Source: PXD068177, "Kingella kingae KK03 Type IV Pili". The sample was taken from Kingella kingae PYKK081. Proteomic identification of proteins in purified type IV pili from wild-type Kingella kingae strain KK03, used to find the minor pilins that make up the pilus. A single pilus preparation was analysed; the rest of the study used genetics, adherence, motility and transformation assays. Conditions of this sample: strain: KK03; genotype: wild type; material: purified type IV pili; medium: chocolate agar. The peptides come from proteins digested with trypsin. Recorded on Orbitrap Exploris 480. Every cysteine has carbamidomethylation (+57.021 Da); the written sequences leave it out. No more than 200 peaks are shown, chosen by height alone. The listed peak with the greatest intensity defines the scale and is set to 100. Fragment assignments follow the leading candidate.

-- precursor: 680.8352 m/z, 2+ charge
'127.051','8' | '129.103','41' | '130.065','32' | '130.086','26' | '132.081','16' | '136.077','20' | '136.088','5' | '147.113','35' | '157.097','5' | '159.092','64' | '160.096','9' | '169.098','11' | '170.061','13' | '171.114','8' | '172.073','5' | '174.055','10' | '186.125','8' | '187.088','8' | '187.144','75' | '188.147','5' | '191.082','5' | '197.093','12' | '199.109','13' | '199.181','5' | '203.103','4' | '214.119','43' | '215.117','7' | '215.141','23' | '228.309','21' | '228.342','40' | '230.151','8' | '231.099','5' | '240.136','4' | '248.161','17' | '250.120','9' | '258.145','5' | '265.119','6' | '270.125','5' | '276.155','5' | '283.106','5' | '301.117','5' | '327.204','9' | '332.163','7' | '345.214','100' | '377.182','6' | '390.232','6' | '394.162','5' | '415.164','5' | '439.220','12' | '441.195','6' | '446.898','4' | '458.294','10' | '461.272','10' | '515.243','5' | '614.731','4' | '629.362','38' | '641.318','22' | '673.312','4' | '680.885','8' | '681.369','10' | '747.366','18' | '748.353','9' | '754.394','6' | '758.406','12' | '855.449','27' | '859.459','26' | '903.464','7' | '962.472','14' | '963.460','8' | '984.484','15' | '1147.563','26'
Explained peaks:
* 147.113 = y1 +K
* 276.155 = y2 +E
* 439.220 = y3 +Y
* 641.318 = y5 +TT
* 754.394 = y6 +I
* 855.449 = y7 +T
* 984.484 = y8 +E
* 1147.563 = y9 +Y
* 214.119 = b2 +VN
* 377.182 = b3 +Y
* 129.103 = y1-H2O
* 130.086 = y1-NH3
* 258.145 = y2-H2O
* 197.093 = b2-NH3
* 186.125 = a2
* 394.162 = YET internal
* 136.077 = Y immonium
Proposed peptide: VNYETITTYEK, 0.99
PTMs: none
Molecular formula: C61H93N13O22
Calculated monoisotopic mass: 1359.6558 Da
Mass error: +0.0 ppm
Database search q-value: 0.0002
Source protein: PilC1 (pilC1, B6SE66)
Position in protein: 1199-1209
Protein's organism: Kingella kingae